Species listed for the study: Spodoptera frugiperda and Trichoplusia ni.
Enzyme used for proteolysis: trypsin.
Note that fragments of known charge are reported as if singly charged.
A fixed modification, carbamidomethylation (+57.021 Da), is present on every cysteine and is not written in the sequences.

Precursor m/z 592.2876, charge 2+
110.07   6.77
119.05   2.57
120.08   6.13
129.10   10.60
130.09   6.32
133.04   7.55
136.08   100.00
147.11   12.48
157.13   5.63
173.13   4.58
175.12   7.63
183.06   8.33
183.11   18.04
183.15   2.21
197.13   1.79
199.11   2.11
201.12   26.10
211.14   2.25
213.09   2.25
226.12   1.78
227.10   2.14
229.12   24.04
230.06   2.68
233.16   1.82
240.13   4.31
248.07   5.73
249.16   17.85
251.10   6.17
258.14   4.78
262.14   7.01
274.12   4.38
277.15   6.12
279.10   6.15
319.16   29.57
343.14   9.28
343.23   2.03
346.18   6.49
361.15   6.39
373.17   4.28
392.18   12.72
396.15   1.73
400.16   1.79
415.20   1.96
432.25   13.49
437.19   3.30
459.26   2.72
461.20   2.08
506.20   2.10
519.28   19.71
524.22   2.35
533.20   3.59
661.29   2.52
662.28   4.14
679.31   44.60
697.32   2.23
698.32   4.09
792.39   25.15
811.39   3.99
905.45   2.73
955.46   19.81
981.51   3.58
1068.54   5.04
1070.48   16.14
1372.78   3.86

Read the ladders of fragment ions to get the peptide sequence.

Charge 2+ and m/z 592.2876 put the neutral mass of the precursor at 1182.561 Da.

With water plus a proton (19.018) as the starting point, the y ladder from the C-terminus reads:
y1 147.11: +128.09 = K
y2 262.14: +115.03 = D
y3 319.16: +57.02 = G
y4 432.25: +113.09 = L/I
y5 519.28: +87.03 = S
y6 679.31: +160.03 = C(+57.02)
y7 792.39: +113.08 = L/I
y8 955.46: +163.07 = Y
y9 1070.48: +115.02 = D
Beyond the last y ion, up to the whole peptide (MH+): 113.09 = L/I

The b series goes from the N-terminus, and its starting value is a proton (1.007):
b2 229.12: +228.11 = a gap that may be D + L/I, or E + V, or M + P (this step gives no order)
b3 392.18: +163.06 = Y

The peptide in the match is LDYLCSIGDK, at 1182.559 Da by calculation. The mass differences alone cannot distinguish L from I.

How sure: almost certain
Interpreted peaks: 136.08 is immonium Y, 679.31 is y6, 319.16 is y3, 201.12 is a2, 792.39 is y7, 229.12 is b2, 955.46 is y8, 519.28 is y5, 249.16 is int(YL-CO), 1070.48 is y9, 432.25 is y4, 392.18 is b3, 147.11 is y1, 129.10 is y1-H2O, 343.14 is int(LCS-H2O), 133.04 is immonium C(cam), 262.14 is y2, 361.15 is int(LCS), 130.09 is y1-NH3, 251.10 is int(DY-CO), 279.10 is int(DY), 277.15 is int(YL), 248.07 is int(CS), 258.14 is int(SIG), 274.12 is int(LC), 240.13 is int(SIG-H2O), 373.17 is int(SIGD), 662.28 is y6-NH3, 437.19 is int(YLC), 230.06 is int(CS-H2O), 661.29 is y6-H2O, 524.22 is int(YLCS)